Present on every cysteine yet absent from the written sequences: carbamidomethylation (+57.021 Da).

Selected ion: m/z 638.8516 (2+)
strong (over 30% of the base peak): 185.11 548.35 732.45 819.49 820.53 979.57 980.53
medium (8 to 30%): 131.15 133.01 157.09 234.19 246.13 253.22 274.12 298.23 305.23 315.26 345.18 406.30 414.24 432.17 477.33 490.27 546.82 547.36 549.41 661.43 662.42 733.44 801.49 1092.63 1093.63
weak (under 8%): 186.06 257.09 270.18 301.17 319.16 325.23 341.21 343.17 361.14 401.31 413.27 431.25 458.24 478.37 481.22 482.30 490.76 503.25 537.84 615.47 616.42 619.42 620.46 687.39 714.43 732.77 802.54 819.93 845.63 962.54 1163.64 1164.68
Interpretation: LALCSAIAATASK
Confidence in the match: 99%
Could also be: n/a
Mods: only the fixed ones
Elemental formula: C54H97N15O18S
Calculated mass: 1275.6857 Da
Intensity explained: 70%
Protein: Large ribosomal subunit protein uL4 (rpl4, A9A5J3)
Location: 119-131
Protein's organism: Nitrosopumilus maritimus
Annotated peaks: a(2) = 157.09, b(2) = 185.11, y(2) = 234.19, a(3) = 270.18, b(3) = 298.23, y(3) = 305.23, y(4) = 406.30, b(4) = 458.24, y(5) = 477.33, y(5) isotope = 478.37, y(10)²⁺ = 490.27, y(11)-H2O²⁺ = 537.84, y(11)²⁺ = 546.82, y(6) = 548.35, y(6) isotope = 549.41, b(6) = 616.42, y(7) = 661.43, y(7) isotope = 662.42, y(8)-H2O = 714.43, y(8) = 732.45, y(9)-H2O = 801.49, y(9) = 819.49, y(10)-NH3 = 962.54, y(10) = 979.57, y(10) isotope = 980.53, y(11) = 1092.63, y(11) isotope = 1093.63, y(12) = 1163.64, y(12) isotope = 1164.68

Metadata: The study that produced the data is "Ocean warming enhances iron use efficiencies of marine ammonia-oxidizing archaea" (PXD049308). Species sampled: Nitrosopumilus maritimus SCM1. Experimental condition: strain: SCM1; material: whole cells; medium: trace metal clean medium with 1 mM ammonia. Proteins were proteolysed with trypsin. Spectra were acquired on Orbitrap Fusion. Fragments were measured at unit resolution, so match them within 0.5 m/z.